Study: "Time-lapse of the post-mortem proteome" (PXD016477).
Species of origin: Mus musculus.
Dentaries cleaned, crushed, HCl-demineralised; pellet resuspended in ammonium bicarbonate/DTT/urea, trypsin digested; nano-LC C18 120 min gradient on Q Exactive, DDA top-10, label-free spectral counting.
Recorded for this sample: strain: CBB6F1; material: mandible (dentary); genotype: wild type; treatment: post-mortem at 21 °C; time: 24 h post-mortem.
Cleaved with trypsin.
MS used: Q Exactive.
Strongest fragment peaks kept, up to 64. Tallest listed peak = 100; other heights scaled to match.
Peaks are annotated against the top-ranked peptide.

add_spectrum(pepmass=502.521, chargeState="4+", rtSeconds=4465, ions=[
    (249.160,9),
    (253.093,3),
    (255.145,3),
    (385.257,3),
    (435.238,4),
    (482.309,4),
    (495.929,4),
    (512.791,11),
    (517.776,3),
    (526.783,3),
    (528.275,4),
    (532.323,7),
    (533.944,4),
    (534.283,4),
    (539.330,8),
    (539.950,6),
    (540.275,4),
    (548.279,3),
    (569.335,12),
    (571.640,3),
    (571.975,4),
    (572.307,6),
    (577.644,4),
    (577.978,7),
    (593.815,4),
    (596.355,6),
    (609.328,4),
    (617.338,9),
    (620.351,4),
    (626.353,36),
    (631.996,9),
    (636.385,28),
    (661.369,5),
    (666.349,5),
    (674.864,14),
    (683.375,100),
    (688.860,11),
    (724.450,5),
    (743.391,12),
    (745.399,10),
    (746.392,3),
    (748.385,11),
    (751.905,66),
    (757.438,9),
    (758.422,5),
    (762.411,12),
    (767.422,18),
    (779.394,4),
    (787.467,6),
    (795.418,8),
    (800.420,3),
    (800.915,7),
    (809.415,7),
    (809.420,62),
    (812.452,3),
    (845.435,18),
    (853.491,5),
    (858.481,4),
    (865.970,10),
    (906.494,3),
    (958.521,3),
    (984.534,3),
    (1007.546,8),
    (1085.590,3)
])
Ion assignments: {"683.375": "y12²⁺", "751.905": "y13²⁺", "809.420": "y14²⁺", "626.353": "y11²⁺", "636.385": "y6", "767.422": "y7", "674.864": "y12-NH3²⁺", "743.391": "y13-NH3²⁺", "569.335": "y10²⁺", "512.791": "y9²⁺", "865.970": "y15²⁺", "631.996": "y16³⁺", "249.160": "a2", "539.330": "y5", "1007.546": "y9-NH3", "800.915": "y14-NH3²⁺", "577.978": "y15³⁺ 13C", "539.950": "y14³⁺", "577.644": "y15³⁺", "482.309": "y4", "255.145": "y2-NH3", "906.494": "y8-NH3", "253.093": "int(DH)", "800.420": "y14-H2O²⁺", "385.257": "y3"}
Top hit: LYLDHNNLTRMPGPLPR
P(correct): 99%
Modified residues: none | Monoisotopic mass: 2006.0520 Da | Share of listed intensity explained: 67% | Bond coverage: 13 of 16 | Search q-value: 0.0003 | Organism: Mus musculus | Neutral mass: 2006.055 Da | Order taken from the database: T9-R10, L15-R17